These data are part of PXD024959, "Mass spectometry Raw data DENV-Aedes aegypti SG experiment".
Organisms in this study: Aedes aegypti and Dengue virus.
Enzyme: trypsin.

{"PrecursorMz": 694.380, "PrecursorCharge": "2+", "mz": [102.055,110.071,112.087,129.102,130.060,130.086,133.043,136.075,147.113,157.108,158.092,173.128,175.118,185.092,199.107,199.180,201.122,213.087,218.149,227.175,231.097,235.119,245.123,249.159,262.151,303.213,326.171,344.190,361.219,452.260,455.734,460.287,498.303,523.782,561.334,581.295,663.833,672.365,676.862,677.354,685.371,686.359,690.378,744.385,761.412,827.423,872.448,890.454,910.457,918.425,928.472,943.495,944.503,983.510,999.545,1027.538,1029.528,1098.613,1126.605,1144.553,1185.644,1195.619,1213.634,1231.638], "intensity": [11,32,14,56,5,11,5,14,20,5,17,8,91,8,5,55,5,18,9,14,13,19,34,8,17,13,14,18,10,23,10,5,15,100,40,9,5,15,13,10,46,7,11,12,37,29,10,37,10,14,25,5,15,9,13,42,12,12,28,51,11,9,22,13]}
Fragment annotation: y1 +R = 175.12; y2 +S = 262.15; y3 +V = 361.22; y4 +V = 460.29; y5 +T = 561.33; y6 +E = 690.38; y7 +A = 761.41; y8 +E = 890.45; y9 2+ +R = 523.78; y10 2+ +D = 581.30; b2 +LI = 227.18; b4 +DR = 498.30; b7 +EAE = 827.42; b8 +T = 928.47; b9 +V = 1027.54; b10 +V = 1126.61; b11 +S = 1213.63; y1-H2O = 157.11; y1-NH3 = 158.09; y2-NH3 = 245.12; y3-NH3 = 344.19; y6-H2O = 672.37; y7-NH3 = 744.39; y8-H2O = 872.45; y9-NH3 = 1029.53; y10-NH3 = 1144.55; b8-H2O = 910.46; b8-H2O 2+ = 455.73; b11-H2O = 1195.62; a2 = 199.18; a9 = 999.55; a10 = 1098.61; a11 = 1185.64; p-H2O 2+ = 685.37; internal-TV-CO = 173.13; internal-TV = 201.12; internal-ET-H2O = 213.09; internal-ET = 231.10; imm. E = 102.06; imm. R-NH3 = 112.09
Rank 1: LIDREAETVVSR [high, 99%]
Elemental formula: C58H102N18O21
Monoisotopic mass: 1386.7467 Da
Explained intensity: 74%
Cleavages seen: 10 of 11
Precursor neutral mass: 1386.745 Da